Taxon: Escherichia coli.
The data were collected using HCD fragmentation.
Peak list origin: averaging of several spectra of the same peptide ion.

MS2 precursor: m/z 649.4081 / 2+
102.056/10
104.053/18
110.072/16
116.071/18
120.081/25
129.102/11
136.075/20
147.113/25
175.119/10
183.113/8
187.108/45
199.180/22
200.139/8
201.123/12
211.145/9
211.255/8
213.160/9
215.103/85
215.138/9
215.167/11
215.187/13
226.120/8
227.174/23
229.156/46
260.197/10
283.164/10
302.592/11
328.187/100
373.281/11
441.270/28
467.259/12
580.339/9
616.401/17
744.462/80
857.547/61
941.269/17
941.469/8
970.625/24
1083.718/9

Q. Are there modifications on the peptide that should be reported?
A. No, none.

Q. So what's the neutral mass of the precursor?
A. The expression (m/z − 1.00728) × 2 evaluates to 1296.802 Da.

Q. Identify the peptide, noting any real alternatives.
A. DVLLLGAGSVLLK
Chance of being right: 99%
Could also be: none close

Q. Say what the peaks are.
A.
129.10 → y1-H2O
147.11 → y1
187.11 → a2
199.18 → internal-LL-CO
213.16 → internal-VL
215.10 → b2
227.17 → internal-LL
260.20 → y2
328.19 → b3
373.28 → y3
441.27 → b4
616.40 → y6
744.46 → y8
857.55 → y9
970.63 → y10
1083.72 → y11

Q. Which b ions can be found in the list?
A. b2, b3 and b4.

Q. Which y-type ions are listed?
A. y1, y2, y3, y6, y8, y9, y10 and y11.

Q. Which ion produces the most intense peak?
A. The ion b3 gives the peak at m/z 328.187; it corresponds to the first 3 residues (DVL), charge 1+.